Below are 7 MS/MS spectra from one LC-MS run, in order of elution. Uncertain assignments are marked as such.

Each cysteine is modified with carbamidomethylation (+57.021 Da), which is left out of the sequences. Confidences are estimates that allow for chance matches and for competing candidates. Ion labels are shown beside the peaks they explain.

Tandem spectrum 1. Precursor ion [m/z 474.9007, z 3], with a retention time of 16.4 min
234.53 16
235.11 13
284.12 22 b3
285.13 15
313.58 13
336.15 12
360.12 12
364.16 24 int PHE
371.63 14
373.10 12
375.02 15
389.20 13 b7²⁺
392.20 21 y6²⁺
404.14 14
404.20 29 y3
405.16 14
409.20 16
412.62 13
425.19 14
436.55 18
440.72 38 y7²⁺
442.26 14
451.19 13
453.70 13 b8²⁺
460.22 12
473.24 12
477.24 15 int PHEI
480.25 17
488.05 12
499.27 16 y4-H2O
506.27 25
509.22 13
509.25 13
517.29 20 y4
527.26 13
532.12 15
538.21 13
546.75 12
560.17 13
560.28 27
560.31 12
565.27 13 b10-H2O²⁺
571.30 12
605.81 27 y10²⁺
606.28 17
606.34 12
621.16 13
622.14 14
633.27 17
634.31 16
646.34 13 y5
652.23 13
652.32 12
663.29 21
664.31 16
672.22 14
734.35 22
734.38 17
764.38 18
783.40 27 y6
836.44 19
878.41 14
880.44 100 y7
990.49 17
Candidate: PDAMKPHEIQEK
Match probability: 0.75
Next best: -
Observed mass: 1421.680 Da

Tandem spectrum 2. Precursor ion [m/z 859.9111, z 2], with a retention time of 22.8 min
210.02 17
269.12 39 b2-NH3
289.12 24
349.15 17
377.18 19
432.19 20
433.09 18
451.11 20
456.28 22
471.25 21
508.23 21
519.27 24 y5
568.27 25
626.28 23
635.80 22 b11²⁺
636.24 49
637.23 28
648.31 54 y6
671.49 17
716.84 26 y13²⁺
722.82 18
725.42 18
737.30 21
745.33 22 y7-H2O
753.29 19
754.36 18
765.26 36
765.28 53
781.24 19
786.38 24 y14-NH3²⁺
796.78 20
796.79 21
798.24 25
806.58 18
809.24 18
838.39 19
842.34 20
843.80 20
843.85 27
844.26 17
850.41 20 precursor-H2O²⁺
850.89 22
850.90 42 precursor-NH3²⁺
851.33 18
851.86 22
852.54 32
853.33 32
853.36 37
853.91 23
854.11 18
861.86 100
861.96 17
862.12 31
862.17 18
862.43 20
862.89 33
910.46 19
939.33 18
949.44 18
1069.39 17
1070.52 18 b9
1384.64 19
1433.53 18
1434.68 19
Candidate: ERPPLYQADEAAAMR at M+1
Match probability: 0.35
Next best: -
Observed mass: 1717.808 Da (M+1 peak)

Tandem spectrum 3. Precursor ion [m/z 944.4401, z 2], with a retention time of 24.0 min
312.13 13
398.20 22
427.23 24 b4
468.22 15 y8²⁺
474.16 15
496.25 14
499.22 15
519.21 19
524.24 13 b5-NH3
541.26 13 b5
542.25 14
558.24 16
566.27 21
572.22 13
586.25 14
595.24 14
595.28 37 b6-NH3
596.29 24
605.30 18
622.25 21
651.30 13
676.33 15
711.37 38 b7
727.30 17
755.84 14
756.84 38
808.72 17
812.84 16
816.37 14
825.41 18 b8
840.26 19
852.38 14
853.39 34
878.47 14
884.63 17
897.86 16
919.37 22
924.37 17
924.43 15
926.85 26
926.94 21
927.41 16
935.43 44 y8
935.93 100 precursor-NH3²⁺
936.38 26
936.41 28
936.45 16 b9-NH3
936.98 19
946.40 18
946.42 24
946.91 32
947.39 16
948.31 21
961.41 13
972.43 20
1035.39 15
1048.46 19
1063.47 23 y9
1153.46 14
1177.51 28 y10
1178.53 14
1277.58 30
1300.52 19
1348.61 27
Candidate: QQGINAVNQEAMNNTQK
Match probability: 0.30
Next best: -
Observed mass: 1886.866 Da

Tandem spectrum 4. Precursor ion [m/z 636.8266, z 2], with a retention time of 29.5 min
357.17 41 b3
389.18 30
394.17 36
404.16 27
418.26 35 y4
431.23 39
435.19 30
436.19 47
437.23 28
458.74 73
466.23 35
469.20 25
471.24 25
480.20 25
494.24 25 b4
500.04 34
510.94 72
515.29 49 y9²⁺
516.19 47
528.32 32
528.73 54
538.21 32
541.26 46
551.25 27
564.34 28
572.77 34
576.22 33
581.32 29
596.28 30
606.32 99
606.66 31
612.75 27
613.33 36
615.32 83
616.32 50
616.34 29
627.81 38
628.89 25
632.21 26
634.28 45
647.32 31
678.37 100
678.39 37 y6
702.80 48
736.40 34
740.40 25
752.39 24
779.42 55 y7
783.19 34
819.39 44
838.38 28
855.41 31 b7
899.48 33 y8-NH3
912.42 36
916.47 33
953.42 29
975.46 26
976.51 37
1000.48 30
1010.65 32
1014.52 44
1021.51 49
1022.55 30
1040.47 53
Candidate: [Carbamyl]-AEIHTPYASLK
Match probability: 0.30
Next best: -
Observed mass: 1271.639 Da

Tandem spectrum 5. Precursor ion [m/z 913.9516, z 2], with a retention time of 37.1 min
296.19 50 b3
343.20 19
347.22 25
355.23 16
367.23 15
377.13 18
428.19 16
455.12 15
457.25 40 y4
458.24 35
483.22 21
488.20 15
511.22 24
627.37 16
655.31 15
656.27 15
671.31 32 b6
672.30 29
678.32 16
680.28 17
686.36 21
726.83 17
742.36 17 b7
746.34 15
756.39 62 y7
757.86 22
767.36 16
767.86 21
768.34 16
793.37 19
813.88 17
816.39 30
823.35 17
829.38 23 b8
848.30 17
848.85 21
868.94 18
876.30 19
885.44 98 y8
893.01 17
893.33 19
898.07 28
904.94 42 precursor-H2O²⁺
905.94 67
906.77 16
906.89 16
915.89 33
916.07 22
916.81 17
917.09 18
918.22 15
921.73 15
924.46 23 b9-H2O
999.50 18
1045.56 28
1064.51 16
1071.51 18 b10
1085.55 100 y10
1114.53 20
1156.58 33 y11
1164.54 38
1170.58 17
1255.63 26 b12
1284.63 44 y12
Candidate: PVVSCQASLEALDNPAR
Match probability: 0.99
Next best: -
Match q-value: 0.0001
Observed mass: 1825.889 Da

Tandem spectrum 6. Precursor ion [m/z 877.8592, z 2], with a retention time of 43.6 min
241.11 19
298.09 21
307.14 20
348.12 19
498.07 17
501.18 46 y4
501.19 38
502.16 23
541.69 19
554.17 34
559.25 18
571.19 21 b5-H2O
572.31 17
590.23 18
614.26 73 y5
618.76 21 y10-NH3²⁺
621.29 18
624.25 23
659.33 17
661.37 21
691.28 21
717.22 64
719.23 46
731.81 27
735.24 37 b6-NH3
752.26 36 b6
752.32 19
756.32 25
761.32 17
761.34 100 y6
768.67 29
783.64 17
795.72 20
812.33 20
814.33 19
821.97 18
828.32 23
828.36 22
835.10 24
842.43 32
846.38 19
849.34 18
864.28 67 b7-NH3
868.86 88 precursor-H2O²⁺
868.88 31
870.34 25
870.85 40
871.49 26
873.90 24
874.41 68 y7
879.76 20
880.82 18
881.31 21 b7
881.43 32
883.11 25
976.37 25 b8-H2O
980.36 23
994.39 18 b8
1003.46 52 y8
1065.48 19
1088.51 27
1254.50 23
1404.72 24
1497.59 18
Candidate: QEEDSYEIFICHAN
Match probability: 0.90
Next best: -
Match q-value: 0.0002
Observed mass: 1753.704 Da

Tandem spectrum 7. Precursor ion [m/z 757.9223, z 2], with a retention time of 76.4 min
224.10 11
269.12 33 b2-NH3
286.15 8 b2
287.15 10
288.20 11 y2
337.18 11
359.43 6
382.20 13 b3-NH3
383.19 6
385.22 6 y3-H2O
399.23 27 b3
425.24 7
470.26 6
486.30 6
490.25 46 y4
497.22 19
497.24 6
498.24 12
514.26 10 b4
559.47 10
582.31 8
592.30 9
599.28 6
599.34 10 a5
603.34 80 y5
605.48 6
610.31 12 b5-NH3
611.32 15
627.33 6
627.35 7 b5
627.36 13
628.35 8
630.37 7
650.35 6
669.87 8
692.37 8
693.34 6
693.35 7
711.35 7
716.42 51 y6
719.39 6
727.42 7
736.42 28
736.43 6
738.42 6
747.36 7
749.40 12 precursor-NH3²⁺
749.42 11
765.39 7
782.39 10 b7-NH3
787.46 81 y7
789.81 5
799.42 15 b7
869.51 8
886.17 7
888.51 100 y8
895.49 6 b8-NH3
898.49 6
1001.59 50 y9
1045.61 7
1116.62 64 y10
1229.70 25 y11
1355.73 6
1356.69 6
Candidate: K[Carbamyl]NIDLTAIISDLR
Match probability: 0.90
Next best: -
Observed mass: 1513.830 Da

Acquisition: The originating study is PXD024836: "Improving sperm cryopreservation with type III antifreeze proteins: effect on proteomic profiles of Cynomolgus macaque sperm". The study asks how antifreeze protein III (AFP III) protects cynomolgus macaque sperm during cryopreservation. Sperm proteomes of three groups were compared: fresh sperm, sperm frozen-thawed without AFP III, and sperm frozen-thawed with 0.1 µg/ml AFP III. Conditions of this sample: organism: Macaca fascicularis; material: sperm. The protein sample was treated with trypsin for digestion. Acquisition instrument: timsTOF Pro.